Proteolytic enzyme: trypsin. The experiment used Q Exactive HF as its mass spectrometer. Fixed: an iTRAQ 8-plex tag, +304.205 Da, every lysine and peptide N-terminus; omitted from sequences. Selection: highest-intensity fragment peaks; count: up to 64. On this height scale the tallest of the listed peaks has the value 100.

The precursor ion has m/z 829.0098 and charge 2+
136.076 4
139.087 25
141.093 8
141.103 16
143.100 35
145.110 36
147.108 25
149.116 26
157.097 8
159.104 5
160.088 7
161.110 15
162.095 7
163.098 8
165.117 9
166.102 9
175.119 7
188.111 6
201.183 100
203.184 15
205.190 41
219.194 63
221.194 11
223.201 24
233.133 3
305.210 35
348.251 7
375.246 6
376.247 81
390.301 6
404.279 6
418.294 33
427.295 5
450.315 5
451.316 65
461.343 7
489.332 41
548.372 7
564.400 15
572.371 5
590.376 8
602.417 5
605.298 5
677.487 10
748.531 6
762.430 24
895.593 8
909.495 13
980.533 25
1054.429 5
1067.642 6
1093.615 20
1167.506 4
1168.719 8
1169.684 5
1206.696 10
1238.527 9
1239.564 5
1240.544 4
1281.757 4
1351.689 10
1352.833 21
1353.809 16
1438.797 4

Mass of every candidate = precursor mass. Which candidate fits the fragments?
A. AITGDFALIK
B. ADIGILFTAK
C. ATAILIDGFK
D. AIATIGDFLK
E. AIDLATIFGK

AITGDFALIK (A). Series b and y, matched ions: 15 for A, 4 for B, 4 for C, 7 for D and 5 for E.

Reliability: confident
Ion assignments: 376.247 b_1; 451.316 y_1; 489.332 b_2; 305.210 cleaved tag; 980.533 b_7; 762.430 b_5; 1093.615 b_8; 564.400 y_2; 909.495 b_6; 1206.696 b_9; 677.487 y_3; 590.376 b_3; 895.593 y_5; 461.343 a_2; 348.251 a_1; 748.531 y_4; 1067.642 y_7; 572.371 b_3-H2O; 1281.757 y_9